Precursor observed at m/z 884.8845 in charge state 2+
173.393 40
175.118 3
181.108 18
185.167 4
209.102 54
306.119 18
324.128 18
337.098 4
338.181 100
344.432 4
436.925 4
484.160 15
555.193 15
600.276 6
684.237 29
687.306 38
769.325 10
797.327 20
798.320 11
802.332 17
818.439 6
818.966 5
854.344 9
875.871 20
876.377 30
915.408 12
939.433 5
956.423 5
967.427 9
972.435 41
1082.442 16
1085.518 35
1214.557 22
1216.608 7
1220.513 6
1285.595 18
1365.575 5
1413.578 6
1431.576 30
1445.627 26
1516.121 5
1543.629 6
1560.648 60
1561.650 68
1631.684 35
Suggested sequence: HADC(+57.02)AELGIDSFDYR [99%]
Calculated monoisotopic mass: 1767.7522 Da | Matched intensity: 88% | Bonds covered: 13 of 14 | Order not shown by the fragments: F12-D13
Assignments: y2 338.181; y13 isotope 1561.650; y13 1560.648; b2 209.102; y8 972.435; y5 687.306; y14 1631.684; y9 1085.518; parent-17(2+) 876.377; b13 1431.576; b6 684.237; y12 1445.627; y10 1214.557; parent-18(2+) 875.871; b7 797.327; y11 1285.595; a2 181.108; b3-18 306.119; b3 324.128; y6 802.332; b10 1082.442; b5 555.193; b4 484.160; y7 915.408; a7 769.325; b9 967.427; b8 854.344; y13-17 1543.629; b13-18 1413.578; y4 600.276; a9 939.433; y1 175.118

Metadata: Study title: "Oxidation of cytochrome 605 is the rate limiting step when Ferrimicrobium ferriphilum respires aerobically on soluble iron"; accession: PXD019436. Material from Ferrimicrobium acidiphilum DSM 19497 was analysed. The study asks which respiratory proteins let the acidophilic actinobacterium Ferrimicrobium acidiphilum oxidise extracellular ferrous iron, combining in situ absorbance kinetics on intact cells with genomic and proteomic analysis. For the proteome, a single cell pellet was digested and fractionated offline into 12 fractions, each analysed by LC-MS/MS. Conditions of this sample: run type: fraction series; strain: DSM 19497; material: cells; fraction: basic reverse phase fraction 06. Protein digestion was performed with trypsin. Instrument and fragmentation method: Orbitrap Fusion, HCD.